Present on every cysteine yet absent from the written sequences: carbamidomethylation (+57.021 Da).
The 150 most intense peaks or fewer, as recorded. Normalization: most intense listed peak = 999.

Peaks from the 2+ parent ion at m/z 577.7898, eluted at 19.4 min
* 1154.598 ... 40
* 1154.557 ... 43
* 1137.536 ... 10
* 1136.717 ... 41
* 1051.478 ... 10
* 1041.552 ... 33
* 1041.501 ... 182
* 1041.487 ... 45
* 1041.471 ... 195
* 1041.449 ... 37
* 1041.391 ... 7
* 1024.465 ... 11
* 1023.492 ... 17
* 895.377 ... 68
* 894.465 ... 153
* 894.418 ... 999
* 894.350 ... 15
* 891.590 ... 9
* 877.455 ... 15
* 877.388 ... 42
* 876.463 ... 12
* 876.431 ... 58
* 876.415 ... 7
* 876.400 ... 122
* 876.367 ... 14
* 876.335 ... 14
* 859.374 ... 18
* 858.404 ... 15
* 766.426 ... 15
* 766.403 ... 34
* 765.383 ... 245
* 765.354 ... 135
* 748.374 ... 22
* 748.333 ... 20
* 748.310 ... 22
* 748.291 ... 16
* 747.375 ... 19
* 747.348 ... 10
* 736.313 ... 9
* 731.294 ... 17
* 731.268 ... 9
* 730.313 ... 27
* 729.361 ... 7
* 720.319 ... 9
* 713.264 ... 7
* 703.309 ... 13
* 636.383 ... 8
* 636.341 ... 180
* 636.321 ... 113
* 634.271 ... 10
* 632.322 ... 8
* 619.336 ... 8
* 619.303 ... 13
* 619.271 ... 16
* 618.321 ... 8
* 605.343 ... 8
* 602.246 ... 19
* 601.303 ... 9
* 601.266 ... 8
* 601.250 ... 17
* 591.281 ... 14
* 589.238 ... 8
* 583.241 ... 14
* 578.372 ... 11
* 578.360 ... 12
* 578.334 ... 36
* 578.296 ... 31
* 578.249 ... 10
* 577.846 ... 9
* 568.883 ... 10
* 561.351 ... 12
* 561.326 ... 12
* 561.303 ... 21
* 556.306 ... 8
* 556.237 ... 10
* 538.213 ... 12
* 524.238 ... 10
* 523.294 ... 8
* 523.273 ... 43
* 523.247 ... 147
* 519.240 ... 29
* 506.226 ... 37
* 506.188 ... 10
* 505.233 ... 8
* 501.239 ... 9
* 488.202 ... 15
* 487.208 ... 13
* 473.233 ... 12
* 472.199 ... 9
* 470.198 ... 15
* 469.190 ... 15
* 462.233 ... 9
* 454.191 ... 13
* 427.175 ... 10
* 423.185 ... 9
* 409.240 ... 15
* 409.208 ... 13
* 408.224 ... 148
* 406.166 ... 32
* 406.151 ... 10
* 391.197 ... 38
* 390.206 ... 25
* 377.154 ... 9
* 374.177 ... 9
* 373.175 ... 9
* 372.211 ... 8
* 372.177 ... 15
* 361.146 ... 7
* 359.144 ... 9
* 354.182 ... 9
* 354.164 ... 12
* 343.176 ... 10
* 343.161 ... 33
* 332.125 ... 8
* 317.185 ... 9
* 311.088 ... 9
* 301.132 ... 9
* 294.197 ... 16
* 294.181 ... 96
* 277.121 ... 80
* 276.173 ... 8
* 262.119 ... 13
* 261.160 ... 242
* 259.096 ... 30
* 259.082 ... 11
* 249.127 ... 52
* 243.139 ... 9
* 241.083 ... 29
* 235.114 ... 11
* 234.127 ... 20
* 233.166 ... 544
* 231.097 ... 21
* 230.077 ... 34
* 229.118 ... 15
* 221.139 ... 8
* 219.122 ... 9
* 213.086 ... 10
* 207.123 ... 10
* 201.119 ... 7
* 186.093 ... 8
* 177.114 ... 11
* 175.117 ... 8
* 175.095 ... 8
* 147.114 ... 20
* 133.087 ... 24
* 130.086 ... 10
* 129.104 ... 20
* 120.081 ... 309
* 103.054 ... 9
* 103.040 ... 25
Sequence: LFEELDNFK
ID confidence: 0.99
Alternative assignments: none
Mass error: -0.4 ppm
Explained intensity: 59%
Bonds covered: 8 of 8
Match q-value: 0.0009
Protein match: Hemocyanin (C7M84_018725, A0A3R7P7W3)
Residues: 645-653
Neutral mass: 1153.565 Da
Stretches of unproven order: none
Matched peaks:
147.114 y1+ +K
294.181 y2+ +F
408.224 y3+ +N
523.247 y4+ +D
636.341 y5+ +L
765.383 y6+ +E
894.418 y7+ +E
1041.487 y8+ +F
261.160 b2+ +LF
390.206 b3+ +E
519.240 b4+ +E
632.322 b5+ +L
747.348 b6+ +D
130.086 y1-NH3+
391.197 y3-NH3+
505.233 y4-H2O+
506.226 y4-NH3+
618.321 y5-H2O+
619.303 y5-NH3+
747.375 y6-H2O+
876.400 y7-H2O+
877.388 y7-NH3+
1023.492 y8-H2O+
1024.465 y8-NH3+
501.239 b4-H2O+
233.166 a2+
229.118 internal LD
230.077 internal DN
262.119 internal NF
277.121 internal FE
343.161 internal LDN
354.164 internal EEL-H2O
372.177 internal EEL
120.081 immonium F

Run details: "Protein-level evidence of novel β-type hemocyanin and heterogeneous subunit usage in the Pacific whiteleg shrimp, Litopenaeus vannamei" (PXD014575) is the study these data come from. Organism: Penaeus vannamei. The sample: material: hemolymph. The protease here was trypsin. MS/MS acquired on TripleTOF 5600.